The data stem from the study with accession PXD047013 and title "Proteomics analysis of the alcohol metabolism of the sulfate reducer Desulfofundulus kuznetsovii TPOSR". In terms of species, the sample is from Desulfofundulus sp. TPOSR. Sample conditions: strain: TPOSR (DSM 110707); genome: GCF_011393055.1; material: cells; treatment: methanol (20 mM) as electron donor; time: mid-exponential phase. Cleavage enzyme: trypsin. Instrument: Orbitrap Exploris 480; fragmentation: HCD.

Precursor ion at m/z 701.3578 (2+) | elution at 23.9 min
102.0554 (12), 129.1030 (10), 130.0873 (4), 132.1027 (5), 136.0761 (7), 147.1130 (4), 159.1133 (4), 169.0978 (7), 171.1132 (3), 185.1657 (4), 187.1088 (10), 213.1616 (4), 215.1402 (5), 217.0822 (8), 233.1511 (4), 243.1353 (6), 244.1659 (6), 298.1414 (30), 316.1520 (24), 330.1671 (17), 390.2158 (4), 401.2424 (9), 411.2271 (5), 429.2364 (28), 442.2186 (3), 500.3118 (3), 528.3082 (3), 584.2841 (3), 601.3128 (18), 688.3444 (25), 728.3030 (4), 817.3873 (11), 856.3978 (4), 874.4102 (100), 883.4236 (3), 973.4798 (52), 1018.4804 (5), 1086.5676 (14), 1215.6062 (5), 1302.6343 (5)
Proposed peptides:
#1 VSELVGESPNGWK - 99%
Precursor error: +5.3 ppm
Intensity explained: 91%
Backbone bonds with an ion: 10 of 12
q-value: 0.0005
Observed mass: 1400.701 Da
Order taken from the database: P9-N10, G11-W12
Fragment annotation: 147.1130 y1+, 390.2158 y3+, 601.3128 y5+, 688.3444 y6+, 817.3873 y7+, 874.4102 y8+, 973.4798 y9+, 1086.5676 y10+, 1215.6062 y11+, 1302.6343 y12+, 187.1088 b2+, 316.1520 b3+, 429.2364 b4+, 528.3082 b5+, 129.1030 y1-H2O+, 130.0873 y1-NH3+, 584.2841 y5-NH3+, 856.3978 y8-H2O+, 169.0978 b2-H2O+, 298.1414 b3-H2O+, 411.2271 b4-H2O+, 159.1133 a2+, 401.2424 a4+, 500.3118 a5+, 185.1657 internal LV-CO, 213.1616 internal LV, 215.1402 internal EL-CO, 217.0822 internal SE, 243.1353 internal EL, 330.1671 internal SEL, 102.0554 imm E